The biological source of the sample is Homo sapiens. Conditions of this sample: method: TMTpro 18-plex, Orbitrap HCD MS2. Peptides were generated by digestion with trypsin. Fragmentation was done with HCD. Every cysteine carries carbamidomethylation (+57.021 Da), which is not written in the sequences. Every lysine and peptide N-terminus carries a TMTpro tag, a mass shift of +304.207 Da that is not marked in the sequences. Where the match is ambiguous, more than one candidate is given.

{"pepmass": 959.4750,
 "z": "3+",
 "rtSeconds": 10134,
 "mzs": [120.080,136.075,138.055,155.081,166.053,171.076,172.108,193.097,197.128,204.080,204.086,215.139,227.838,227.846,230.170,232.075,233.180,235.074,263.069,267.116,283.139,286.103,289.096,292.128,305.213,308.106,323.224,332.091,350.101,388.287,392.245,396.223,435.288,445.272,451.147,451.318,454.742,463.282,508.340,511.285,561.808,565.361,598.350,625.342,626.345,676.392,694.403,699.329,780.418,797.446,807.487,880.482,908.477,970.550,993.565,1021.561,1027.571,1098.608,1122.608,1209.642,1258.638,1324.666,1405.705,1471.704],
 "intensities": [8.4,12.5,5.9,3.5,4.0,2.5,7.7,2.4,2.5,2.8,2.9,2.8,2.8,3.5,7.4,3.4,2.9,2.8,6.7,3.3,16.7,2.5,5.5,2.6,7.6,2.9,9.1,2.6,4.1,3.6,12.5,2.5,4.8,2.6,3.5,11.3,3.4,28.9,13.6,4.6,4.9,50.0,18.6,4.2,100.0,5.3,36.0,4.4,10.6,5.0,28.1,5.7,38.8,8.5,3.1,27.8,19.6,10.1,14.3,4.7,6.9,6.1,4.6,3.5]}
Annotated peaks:
120.08: immonium F
136.08: immonium Y
155.08: internal-PG
197.13: internal-IT-H2O
204.08: internal-CA-CO
215.14: internal-IT
232.08: internal-CA
235.07: internal-N[Deamidated]M[Oxidation]-CO
263.07: internal-N[Deamidated]M[Oxidation]
283.14: internal-PGQ
289.10: internal-CAG
292.13: internal-AGY
305.21: intact tag
308.11: internal-FC
332.09: internal-SN[Deamidated]M[Oxidation]-H2O
350.10: internal-SN[Deamidated]M[Oxidation]
392.25: b1
396.22: internal-PGQI
435.29: a2
445.27: b2-H2O
451.15: internal-TSN[Deamidated]M[Oxidation]
451.32: y1
463.28: b2
508.34: y2
565.36: y3
598.35: a3
626.35: b3
676.39: y4-H2O
694.40: y4
780.42: b5
807.49: y5
880.48: a6
908.48: b6
970.55: y6
993.57: a7
1021.56: b7
1027.57: y7
1098.61: y8
1122.61: b8
1209.64: b9
1258.64: y9
1324.67: b10
1405.71: y10
1471.70: b11
Sequences that fit:
1) SAYPGQITSN[Deamidated]M[Oxidation]FCAGYLEGGK, 0.99
PTMs: deamidation on N10 and oxidation on M11 | Elemental formula: C114[13C]14H196N26[15N]4O40S2 | Calculated monoisotopic mass: 2875.4018 Da | Share of listed intensity explained: 87% | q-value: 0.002 | From protein: Serine protease 1 (PRSS1, P00760) | Protein's organism: Bos taurus | Neutral mass: 2875.403 Da | Order not shown by the fragments: P4-G5